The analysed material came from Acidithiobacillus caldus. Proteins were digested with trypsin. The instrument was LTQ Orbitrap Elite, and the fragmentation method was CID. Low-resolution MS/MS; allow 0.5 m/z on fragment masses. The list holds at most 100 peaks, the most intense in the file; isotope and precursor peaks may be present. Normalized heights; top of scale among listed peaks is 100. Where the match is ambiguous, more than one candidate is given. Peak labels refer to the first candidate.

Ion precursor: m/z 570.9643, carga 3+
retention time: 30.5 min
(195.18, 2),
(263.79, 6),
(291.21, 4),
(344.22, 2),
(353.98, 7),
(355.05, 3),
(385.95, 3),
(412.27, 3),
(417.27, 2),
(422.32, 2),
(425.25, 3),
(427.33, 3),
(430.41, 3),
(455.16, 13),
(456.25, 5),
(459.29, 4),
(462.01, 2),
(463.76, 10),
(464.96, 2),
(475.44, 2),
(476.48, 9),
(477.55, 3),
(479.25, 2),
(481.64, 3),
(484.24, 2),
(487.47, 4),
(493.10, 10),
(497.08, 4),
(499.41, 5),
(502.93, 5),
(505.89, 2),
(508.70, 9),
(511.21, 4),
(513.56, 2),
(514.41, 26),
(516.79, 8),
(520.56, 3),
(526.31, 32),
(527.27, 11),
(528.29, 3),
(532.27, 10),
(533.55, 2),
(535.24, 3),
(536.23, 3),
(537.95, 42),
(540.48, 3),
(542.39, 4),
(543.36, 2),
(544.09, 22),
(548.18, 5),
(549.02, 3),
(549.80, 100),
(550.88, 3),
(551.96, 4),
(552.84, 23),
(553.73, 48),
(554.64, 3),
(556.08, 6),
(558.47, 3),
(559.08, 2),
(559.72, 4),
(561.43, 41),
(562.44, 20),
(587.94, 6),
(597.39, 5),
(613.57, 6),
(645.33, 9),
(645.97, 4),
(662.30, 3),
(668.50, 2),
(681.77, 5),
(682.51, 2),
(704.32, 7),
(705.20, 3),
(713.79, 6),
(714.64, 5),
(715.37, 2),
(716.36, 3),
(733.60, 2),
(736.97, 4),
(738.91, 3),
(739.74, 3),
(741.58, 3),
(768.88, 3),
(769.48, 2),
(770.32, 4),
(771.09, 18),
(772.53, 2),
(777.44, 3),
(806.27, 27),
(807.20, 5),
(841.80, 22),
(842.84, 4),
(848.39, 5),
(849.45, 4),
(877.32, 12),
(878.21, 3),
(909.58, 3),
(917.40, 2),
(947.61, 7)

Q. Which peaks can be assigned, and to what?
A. 645.33 y11++, 476.48 y12+++ +H, 771.09 y13++ +N, 514.41 y13+++, 806.27 y14++ +A, 537.95 y14+++, 422.32 b4+, 526.31 y4-NH3+, 527.27 y4-NH3+ isotope

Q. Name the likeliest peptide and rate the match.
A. VANHDQEM(ox)GVAIVRR (0.99)

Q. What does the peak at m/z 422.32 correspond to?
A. m/z 422.32, ion b4+, the first 4 residues (VANH), charge 1+.

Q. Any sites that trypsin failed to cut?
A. Yes, 1; the enzyme did not cut after R14.

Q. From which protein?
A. Chaperonin GroEL (groEL, A0A1E7YW66), residues 431 to 445.

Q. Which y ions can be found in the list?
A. y11, y12, y13 and y14.